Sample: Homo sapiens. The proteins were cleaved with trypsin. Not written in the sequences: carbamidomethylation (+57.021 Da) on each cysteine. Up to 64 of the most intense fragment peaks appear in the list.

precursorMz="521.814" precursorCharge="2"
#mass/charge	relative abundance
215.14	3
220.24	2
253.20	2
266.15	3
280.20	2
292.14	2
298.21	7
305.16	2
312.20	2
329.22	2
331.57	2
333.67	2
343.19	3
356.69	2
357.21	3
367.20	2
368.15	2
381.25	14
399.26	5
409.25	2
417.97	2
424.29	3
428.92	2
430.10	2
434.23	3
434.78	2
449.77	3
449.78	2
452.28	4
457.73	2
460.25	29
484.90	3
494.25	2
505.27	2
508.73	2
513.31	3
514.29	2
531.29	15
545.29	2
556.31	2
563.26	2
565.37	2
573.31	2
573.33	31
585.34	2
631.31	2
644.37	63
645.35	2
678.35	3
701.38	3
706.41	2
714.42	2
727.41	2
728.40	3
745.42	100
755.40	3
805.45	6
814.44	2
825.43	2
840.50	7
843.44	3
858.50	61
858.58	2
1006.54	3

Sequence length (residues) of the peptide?
A total of 10 residues.

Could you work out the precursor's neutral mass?
1041.613 Da = 2 × (m/z − 1.00728).

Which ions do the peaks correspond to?
m/z 280.20: b3-H2O
m/z 343.19: int. TALG
m/z 381.25: b4-H2O
m/z 399.26: b4
m/z 452.28: b5-H2O
m/z 460.25: y4
m/z 556.31: y5-NH3
m/z 565.37: b6-H2O
m/z 573.33: y5
m/z 644.37: y6
m/z 727.41: y7-H2O
m/z 728.40: y7-NH3
m/z 745.42: y7
m/z 840.50: y8-H2O
m/z 858.50: y8

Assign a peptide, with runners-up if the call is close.
AIITALGVER (prob. 0.99)

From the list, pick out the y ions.
y4, y5, y6, y7 and y8.

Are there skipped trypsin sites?
It has none.

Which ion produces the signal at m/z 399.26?
Identity of m/z 399.26: b4 - the first 4 residues (AIIT), charge 1+.